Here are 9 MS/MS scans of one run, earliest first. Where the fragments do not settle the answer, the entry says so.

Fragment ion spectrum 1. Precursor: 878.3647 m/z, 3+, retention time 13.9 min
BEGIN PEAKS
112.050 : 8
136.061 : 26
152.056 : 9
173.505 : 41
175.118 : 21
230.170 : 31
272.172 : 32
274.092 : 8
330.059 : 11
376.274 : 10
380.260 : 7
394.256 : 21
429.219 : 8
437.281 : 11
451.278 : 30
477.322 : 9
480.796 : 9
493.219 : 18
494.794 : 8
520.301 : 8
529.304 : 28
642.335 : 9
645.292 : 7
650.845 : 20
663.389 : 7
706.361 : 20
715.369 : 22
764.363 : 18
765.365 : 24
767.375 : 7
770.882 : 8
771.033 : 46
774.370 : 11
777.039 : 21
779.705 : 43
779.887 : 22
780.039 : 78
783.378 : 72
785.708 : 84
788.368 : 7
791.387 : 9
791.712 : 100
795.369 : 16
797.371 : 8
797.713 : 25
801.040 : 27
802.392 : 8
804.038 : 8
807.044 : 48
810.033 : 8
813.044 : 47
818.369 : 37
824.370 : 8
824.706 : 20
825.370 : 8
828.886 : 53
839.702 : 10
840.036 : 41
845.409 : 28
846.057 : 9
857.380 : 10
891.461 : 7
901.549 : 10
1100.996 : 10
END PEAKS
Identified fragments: y1 +R 175.118 | y4 +GNM(ox) 493.219 | b3++ +(tmt)-K(tmt)AE 394.256 | b4 +N 901.549 | b4++ 451.278 | b5++ +S 494.794 | b9++ 764.363 | b10++ +E 828.886 | y4-CH4SO 429.219 | b6-H3PO4++ 529.304 | b8-H3PO4++ 650.845 | b9-H3PO4++ 715.369 | b10-H3PO4++ 779.887 | cleaved tag 230.170
Ranked matches:
1) (tmt)-K(tmt)AENSS(ph)NEEETSS(ph)EGNM(ox)R 0.35
2) (tmt)-K(tmt)AENSS(ph)NEEETS(ph)SEGNM(ox)R 0.35
3) (tmt)-K(tmt)AENSS(ph)NEEET(ph)SSEGNM(ox)R 0.20
These differ only in where the modification sits.

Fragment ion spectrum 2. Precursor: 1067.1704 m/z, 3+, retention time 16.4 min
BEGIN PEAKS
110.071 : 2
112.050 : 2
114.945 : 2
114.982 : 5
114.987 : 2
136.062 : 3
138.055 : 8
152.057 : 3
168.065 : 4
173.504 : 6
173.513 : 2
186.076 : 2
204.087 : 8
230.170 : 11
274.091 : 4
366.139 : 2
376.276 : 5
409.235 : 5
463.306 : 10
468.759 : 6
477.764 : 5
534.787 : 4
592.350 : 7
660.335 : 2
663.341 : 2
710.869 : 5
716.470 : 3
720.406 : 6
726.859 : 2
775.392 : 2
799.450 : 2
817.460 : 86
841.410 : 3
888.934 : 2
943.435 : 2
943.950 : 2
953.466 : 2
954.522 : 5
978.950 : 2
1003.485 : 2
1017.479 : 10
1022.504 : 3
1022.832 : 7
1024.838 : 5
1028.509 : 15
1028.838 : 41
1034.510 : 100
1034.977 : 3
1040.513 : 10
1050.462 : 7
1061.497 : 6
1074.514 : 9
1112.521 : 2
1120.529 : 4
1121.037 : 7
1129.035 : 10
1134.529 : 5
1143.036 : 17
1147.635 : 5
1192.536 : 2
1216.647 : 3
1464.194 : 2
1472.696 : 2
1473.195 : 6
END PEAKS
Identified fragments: y1 +K(tmt) 376.276 | y2 +S 463.306 | y3 +E 592.350 | y4 +Q 720.406 | y5 +P 817.460 | y5++ 409.235 | y6 +H 954.522 | y6++ 477.764 | y7++ +N 534.787 | y9++ +QE 663.341 | b2 +(tmt)-EK(tmt) 716.470 | b6 1147.635 | b9++ +SGE 710.869 | b10++ +E 775.392 | y5-H2O 799.450 | y6-H2O++ 468.759 | y13-H3PO4++ 841.410 | b7-H2O 1216.647 | b13-H3PO4++ 888.934 | b15-H3PO4++ 1017.479 | b16-H3PO4++ 1074.514 | b17-H3PO4++ 1143.036 | prec-H3PO4+++ 1034.510 | prec-NH3+++ 1061.497 | immonium H 110.071 | cleaved tag 230.170
Ranked matches:
1) (tmt)-EK(tmt)SSQESGEETGS(ph)QENHPQESK(tmt) 0.65
2) (tmt)-EK(tmt)SSQESGEET(ph)GSQENHPQESK(tmt) 0.30
These differ only in where the modification sits.

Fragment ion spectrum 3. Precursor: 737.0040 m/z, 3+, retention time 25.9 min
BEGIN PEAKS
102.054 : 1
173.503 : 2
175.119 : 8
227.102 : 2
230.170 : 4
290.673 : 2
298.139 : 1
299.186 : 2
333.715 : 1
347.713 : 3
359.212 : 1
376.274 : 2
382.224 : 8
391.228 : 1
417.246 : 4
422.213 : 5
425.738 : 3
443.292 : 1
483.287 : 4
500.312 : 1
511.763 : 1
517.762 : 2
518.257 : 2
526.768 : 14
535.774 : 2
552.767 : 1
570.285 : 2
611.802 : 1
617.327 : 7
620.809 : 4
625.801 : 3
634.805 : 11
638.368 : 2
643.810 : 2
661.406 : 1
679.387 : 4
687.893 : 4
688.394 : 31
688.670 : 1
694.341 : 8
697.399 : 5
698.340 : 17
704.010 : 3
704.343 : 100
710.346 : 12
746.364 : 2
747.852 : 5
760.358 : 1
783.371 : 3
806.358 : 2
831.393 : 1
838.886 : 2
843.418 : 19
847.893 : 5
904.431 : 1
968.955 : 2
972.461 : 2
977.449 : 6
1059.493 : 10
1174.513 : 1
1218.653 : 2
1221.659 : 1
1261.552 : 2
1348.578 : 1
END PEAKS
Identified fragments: y1 +R 175.119 | y3 +LE 417.246 | y5 +AE 617.327 | y6 +E 746.364 | y7 +P 843.418 | y7++ 422.213 | y8 +E 972.461 | y9 +S 1059.493 | y10 +D 1174.513 | y11 +S 1261.552 | y12 +S 1348.578 | b2 +(tmt)-GR 443.292 | b3 +G 500.312 | b4++ +P 299.186 | b5++ +P 347.713 | y15-H3PO4++ 806.358 | b3-NH3 483.287 | b4-NH3++ 290.673 | b6-H3PO4++ 382.224 | b7-H3PO4++ 425.738 | b9-H3PO4++ 526.768 | b10-H3PO4++ 570.285 | b11-H3PO4++ 634.805 | b13-H3PO4++ 747.852 | b14-H3PO4++ 783.371 | b15-H3PO4++ 847.893 | b16-H3PO4++ 904.431 | b17-H3PO4++ 968.955 | prec-H3PO4+++ 704.343 | int. EP 227.102 | int. PEA 298.139 | immonium E 102.054 | cleaved tag 230.170
Ranked matches:
1) (tmt)-GRGPPS(ph)SSDSEPEAELER 0.80
2) (tmt)-GRGPPSS(ph)SDSEPEAELER 0.20
These differ only in where the modification sits.

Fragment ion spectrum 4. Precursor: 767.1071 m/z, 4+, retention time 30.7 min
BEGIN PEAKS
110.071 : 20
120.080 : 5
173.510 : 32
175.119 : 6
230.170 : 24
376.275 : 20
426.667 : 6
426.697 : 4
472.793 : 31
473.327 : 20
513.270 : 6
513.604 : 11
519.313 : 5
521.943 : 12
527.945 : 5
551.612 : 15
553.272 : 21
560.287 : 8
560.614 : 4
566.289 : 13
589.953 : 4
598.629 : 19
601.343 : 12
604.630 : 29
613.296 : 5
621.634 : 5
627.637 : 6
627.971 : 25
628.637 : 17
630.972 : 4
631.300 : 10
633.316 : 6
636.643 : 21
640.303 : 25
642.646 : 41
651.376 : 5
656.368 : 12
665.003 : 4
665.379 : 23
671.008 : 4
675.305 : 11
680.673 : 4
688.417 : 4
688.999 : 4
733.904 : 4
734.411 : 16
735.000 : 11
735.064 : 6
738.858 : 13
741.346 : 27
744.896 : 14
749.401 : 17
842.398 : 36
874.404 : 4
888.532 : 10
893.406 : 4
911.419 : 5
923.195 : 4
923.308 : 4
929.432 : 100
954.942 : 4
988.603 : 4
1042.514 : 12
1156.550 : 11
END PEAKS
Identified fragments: y1 +R 175.119 | y5 553.272 | y6 +S 640.303 | y7 +T 741.346 | y8 +T 842.398 | y9 +S 929.432 | y10 +I 1042.514 | y11 +N 1156.550 | b4++ 472.793 | b13+++ 675.305 | y9-H2O 911.419 | b7-H3PO4++ 601.343 | b8-H3PO4++ 665.379 | b9-H3PO4++ 733.904 | immonium H 110.071 | immonium F 120.080 | cleaved tag 230.170
Ranked matches:
1) (tmt)-EIK(tmt)DSTS(ph)QHDDDNISTTSGFSSR 0.40
2) (tmt)-EIK(tmt)DS(ph)TSQHDDDNISTTSGFSSR 0.35
3) (tmt)-EIK(tmt)DST(ph)SQHDDDNISTTSGFSSR 0.20
These differ only in where the modification sits.

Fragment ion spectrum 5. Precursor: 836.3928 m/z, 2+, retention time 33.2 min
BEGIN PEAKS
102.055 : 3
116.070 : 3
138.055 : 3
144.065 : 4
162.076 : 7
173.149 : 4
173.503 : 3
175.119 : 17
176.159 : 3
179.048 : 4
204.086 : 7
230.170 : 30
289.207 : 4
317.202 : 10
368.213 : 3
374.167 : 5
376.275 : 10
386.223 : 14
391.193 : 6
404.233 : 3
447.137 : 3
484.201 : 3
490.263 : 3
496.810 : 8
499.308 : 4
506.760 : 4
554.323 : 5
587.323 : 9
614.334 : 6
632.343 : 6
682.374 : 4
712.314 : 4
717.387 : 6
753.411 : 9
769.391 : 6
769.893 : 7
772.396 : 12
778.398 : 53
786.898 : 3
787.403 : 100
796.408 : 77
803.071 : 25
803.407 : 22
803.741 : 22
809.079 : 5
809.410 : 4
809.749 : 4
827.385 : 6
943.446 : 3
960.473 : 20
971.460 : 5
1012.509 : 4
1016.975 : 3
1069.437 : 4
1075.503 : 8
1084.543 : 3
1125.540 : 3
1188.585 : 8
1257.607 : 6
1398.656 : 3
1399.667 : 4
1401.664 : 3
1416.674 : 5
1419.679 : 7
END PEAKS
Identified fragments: y1 +R 175.119 | y3 +SE 391.193 | y4 +V 490.263 | y6 +NL 717.387 | y8 +NE 960.473 | y9 +D 1075.503 | y10 +I 1188.585 | b1 +(tmt)-S 317.202 | b2 +S(ph) 484.201 | b4 +ID 712.314 | b7 +NEN 1069.437 | y3-NH3 374.167 | y8-NH3 943.446 | y11-H3PO4 1257.607 | b2-H3PO4 386.223 | b3-H3PO4 499.308 | b4-H3PO4 614.334 | b7-H3PO4 971.460 | b8-H3PO4 1084.543 | a1 289.207 | prec-H3PO4++ 787.403 | prec-H2O++ 827.385 | immonium E 102.055 | cleaved tag 230.170
Ranked matches:
1) (tmt)-SS(ph)IDNENLVSER 0.99
PTMs: a TMT 6/10/11-plex tag on the N-terminus and phosphorylation on S2
Calculated mass: 1670.7715 Da

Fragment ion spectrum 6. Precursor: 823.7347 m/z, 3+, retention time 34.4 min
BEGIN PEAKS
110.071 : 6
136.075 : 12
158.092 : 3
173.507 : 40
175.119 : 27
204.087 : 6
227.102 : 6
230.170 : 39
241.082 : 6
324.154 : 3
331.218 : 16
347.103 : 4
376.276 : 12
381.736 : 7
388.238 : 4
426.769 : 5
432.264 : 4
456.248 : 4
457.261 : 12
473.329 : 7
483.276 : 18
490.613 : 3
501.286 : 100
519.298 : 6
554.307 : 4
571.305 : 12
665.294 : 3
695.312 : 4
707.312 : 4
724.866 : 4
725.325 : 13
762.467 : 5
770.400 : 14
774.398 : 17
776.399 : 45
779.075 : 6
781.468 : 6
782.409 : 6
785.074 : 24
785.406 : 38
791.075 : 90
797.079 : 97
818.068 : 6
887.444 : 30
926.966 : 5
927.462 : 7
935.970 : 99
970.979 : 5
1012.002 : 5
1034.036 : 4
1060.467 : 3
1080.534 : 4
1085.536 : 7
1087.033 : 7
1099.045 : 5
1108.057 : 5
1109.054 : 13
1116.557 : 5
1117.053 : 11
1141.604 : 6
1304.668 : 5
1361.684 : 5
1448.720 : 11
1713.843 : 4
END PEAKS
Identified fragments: y1 +R 175.119 | y4 +K(tmt)TE 762.467 | y4++ 381.736 | y7 +SYE 1141.604 | y7++ 571.305 | y8 +Y 1304.668 | y9 +G 1361.684 | y10 +S 1448.720 | y10++ 724.866 | y11++ +V 774.398 | y13++ +PE 887.444 | y14++ +P 935.970 | b1 +(tmt)-T 331.218 | b2 +T 432.264 | y1-NH3 158.092 | y14-H2O++ 926.966 | y14-NH3++ 927.462 | b3-H3PO4 501.286 | prec-H3PO4+++ 791.075 | prec-NH3+++ 818.068 | int. PE 227.102 | int. PPE 324.154 | immonium Y 136.075 | cleaved tag 230.170
Ranked matches:
1) (tmt)-TTS(ph)PPEVSGYSYEK(tmt)TER 0.99
PTMs: a TMT 6/10/11-plex tag on the N-terminus, phosphorylation on S3 and a TMT 6/10/11-plex tag on K14
Calculated mass: 2468.1878 Da
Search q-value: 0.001

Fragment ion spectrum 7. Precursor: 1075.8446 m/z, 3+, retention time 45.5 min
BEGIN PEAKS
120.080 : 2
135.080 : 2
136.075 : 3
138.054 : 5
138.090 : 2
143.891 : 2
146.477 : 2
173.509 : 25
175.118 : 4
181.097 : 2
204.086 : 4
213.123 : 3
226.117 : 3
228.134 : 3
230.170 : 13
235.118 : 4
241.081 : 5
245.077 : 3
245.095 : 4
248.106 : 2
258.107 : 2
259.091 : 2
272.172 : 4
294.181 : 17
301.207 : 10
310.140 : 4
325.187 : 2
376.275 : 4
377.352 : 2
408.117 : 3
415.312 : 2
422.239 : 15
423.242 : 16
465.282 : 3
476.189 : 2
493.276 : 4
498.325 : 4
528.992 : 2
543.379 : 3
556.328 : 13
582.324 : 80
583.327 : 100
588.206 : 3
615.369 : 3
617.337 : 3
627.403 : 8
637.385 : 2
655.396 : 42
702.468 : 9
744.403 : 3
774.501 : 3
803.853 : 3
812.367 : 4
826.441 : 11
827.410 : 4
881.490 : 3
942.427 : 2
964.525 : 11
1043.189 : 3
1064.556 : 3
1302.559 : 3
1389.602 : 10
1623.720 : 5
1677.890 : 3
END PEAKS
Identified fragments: y1 +R 175.118 | y2 +P 272.172 | y6 827.410 | y7 +D 942.427 | y10 +SSW 1302.559 | y11 +S 1389.602 | y13 +PH 1623.720 | y13++ 812.367 | b1 +(tmt)-A 301.207 | b4 +PAS 556.328 | b5 +V 655.396 | b7 +PE 881.490 | y13-NH3++ 803.853 | b5-H2O 637.385 | b8-H3PO4 964.525 | a5 627.403 | prec-H3PO4+++ 1043.189 | int. PET(ph) 408.117 | immonium Y 136.075 | cleaved tag 230.170
Ranked matches:
1) (tmt)-APASVPET(ph)PTAVTAPHSSSWDTYYQPR 0.80
2) (tmt)-APASVPETPT(ph)AVTAPHSSSWDTYYQPR 0.05
These differ only in where the modification sits.

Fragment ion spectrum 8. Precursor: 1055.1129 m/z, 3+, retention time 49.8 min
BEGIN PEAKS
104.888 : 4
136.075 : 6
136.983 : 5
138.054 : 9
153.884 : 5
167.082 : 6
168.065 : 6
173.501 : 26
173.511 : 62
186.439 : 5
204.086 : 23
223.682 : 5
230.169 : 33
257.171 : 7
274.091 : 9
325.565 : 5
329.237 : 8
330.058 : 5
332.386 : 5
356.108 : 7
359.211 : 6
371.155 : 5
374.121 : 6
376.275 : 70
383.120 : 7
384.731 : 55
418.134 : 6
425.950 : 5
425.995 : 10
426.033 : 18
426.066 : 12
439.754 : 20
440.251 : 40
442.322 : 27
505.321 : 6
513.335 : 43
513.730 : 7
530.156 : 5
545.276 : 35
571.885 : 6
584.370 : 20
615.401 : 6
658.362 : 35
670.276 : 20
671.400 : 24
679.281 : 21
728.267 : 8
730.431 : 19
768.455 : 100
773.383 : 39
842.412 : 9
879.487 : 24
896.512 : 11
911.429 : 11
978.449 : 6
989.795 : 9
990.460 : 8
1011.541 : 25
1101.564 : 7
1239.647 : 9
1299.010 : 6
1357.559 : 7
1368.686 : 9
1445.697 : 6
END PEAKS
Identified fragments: y1 +K(tmt) 376.275 | y2 +H 513.335 | y2++ 257.171 | y3 +A 584.370 | y4 +S 671.400 | y5 +P 768.455 | y5++ 384.731 | y6 +Q 896.512 | y7 +D 1011.541 | y9 +DI 1239.647 | y10 +E 1368.686 | b1 +(tmt)-E 359.211 | b3 +AD 545.276 | b4 +I 658.362 | b5 +D 773.383 | y6-NH3 879.487 | y6-H2O++ 439.754 | y6-NH3++ 440.251 | b6-H2O 842.412 | int. EED-H2O 356.108 | int. EED 374.121 | cleaved tag 230.169
Ranked matches:
1) (tmt)-EADIDSS(ph)DES(ph)DIEEDIDQPSAHK(tmt) 0.40
2) (tmt)-EADIDS(ph)S(ph)DESDIEEDIDQPSAHK(tmt) 0.30
3) (tmt)-EADIDS(ph)SDES(ph)DIEEDIDQPSAHK(tmt) 0.25
These differ only in where the modification sits.

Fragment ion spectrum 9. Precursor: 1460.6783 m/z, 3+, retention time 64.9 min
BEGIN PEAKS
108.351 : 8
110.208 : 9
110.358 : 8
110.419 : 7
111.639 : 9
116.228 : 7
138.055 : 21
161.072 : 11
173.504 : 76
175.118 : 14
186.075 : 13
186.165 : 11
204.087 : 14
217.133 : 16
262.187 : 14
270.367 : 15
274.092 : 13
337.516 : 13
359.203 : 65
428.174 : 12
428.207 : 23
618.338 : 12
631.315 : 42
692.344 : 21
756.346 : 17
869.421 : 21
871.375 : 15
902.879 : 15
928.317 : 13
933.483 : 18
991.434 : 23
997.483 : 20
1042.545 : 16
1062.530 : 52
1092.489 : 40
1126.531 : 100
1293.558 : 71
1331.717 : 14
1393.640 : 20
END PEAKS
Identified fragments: y1 +R 175.118 | y3 +PS 359.203 | y6 +GSQ 631.315 | y10 991.434 | y11 +T 1092.489 | y13 +SN 1293.558 | b4 756.346 | b5 +I 869.421 | b6 +Q 997.483 | b7 +E 1126.531 | b4-CH4SO 692.344 | b6-CH4SO 933.483 | b7-CH4SO 1062.530
Ranked matches:
1) (tmt)-M(ox)YTDIQEPM(ox)LSAAQEQFGGNPFASLVSNTSSGEGSQPSR 0.90
PTMs: a TMT 6/10/11-plex tag on the N-terminus, oxidation on M1 and oxidation on M9
Calculated mass: 4379.0161 Da
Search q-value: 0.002

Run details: Material from Homo sapiens was analysed. Phosphoproteomic comparison of non-functioning pituitary neuroendocrine tumours grouped as non-invasive/non-recurrent, invasive and recurrent, aiming to find phosphorylation markers of recurrence after surgery. Tumour lysates were pooled per subgroup, TMT 4-plex labelled, combined, fractionated into 12 fractions and each fraction run in duplicate. Conditions of this sample: material: pituitary tumour tissue; clinical group: non-functioning pituitary tumour; extract: TiO2 phosphopeptide enrichment; tmt channels: non-invasive/non-recurrent (126), invasive (127, 129), recurrent (130); fraction: bRPLC fraction 10. The digesting enzyme was trypsin. Fragment spectra were generated by HCD and measured on LTQ Orbitrap.